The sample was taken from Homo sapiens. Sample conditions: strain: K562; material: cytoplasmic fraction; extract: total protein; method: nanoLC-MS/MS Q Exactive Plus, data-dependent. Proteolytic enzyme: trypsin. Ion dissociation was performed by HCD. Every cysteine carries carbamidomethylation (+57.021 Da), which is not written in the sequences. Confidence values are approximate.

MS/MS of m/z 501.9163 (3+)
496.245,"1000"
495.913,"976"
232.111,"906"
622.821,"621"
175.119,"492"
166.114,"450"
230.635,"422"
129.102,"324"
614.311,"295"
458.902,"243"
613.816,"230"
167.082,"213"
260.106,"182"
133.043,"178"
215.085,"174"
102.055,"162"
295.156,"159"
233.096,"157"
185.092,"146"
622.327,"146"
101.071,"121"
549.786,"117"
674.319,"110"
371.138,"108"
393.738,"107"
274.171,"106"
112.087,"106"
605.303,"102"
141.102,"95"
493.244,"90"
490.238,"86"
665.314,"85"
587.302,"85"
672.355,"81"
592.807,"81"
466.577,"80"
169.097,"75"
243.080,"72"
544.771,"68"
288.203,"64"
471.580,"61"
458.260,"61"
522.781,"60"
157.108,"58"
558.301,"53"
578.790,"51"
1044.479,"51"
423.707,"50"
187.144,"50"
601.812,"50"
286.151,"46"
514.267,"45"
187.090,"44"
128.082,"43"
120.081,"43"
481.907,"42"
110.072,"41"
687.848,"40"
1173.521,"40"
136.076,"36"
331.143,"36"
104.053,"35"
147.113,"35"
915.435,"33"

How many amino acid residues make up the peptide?
Number of residues: 12.

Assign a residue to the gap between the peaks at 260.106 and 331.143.
They sit 71.037 apart, and that matches alanine (A) (residue mass 71.037).

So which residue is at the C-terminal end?
It is arginine (R).

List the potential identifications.
CVAEEERGLRER (95%)

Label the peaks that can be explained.
496.245 (precursor-NH3+++), 495.913 (precursor-H2O+++), 232.111 (a2+), 622.821 (y10++), 175.119 (y1+), 230.635 (y3++), 614.311 (y10-NH3++), 613.816 (y10-H2O++), 260.106 (b2+), 133.043 (a1+), 102.055 (imm. E), 393.738 (y6++), 112.087 (imm. R-NH3), 665.314 (b11++), 587.302 (y9++), 672.355 (y11++), 458.260 (y7++), 522.781 (y8++), 157.108 (y1-H2O+), 578.790 (y9-NH3++), 1044.479 (b9+), 286.151 (y2-H2O+), 514.267 (y8-NH3++), 331.143 (b3+)

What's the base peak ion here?
m/z 496.245 = precursor-NH3+++; the whole peptide after loss of ammonia.

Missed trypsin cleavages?
missed=2; after R7 and R10.

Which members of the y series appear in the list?
y1, y3, y6, y7, y8, y9, y10 and y11.

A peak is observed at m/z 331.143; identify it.
m/z 331.143: b3+, the first 3 residues (CVA), charge 1+.